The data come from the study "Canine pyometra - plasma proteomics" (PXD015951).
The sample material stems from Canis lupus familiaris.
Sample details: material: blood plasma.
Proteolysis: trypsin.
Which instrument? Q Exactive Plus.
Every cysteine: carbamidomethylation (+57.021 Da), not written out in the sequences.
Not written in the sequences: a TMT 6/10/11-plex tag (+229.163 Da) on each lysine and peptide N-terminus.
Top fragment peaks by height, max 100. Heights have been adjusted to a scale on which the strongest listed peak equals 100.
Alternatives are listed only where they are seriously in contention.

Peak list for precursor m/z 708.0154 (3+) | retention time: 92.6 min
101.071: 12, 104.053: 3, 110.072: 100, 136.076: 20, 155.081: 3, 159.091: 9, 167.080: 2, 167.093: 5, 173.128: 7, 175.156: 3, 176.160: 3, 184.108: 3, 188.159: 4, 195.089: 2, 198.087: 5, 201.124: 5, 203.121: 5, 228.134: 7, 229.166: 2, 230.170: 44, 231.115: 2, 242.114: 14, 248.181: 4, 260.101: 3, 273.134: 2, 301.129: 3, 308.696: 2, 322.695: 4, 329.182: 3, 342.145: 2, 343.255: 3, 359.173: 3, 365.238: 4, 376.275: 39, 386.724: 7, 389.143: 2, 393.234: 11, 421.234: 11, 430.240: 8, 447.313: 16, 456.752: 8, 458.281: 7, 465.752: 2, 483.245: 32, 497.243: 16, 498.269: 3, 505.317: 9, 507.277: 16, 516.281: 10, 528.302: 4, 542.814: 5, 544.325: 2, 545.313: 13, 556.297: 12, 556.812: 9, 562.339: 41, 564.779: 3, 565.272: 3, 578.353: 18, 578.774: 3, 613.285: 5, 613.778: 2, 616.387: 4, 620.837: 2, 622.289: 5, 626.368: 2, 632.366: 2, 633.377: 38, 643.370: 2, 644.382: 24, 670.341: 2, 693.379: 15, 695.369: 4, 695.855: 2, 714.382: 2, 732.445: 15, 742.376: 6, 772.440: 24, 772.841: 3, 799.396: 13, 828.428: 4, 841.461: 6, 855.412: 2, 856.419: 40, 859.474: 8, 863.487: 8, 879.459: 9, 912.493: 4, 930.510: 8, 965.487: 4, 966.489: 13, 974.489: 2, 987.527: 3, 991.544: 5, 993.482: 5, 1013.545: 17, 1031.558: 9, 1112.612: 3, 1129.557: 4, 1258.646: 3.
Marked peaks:
376.275 → y1
447.313 → y2
578.353 → y3
693.379 → y4
879.459 → y5
966.489 → y6
1129.557 → y7
393.234 → b1
556.297 → b2
742.376 → b3
799.396 → b4
856.419 → b5
993.482 → b6
497.243 → b6^2
578.774 → b7^2
622.289 → b8^2
772.841 → b10^2
613.285 → b8-H2O^2
365.238 → a1
528.302 → a2
714.382 → a3
828.428 → a5
965.487 → a6
167.093 → int. GH-CO
195.089 → int. GH
273.134 → int. HY-CO
301.129 → int. HY
389.143 → int. SWD
104.053 → immonium M
110.072 → immonium H
136.076 → immonium Y
159.091 → immonium W
230.170 → tag ion
Assignment: YYWGGHYSWDMAK [99%]
Elemental formula: C96[13C]8H138N20[15N]2O24S
Precursor error: +2.8 ppm
Matched intensity: 47%
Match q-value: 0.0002
Observed mass: 2121.024 Da
Order not shown by the fragments: none
Probable co-eluting peptide: IDSVQSATVQMVAGEK (3+, m/z 707.73): b2 458.281, y2 505.317, b3 545.313, y3 562.339, y4 633.377, b4 644.382, y5 732.445, b5 772.440, b6 859.474, y6 863.487, b7 930.510, y7 991.544, b8 1031.558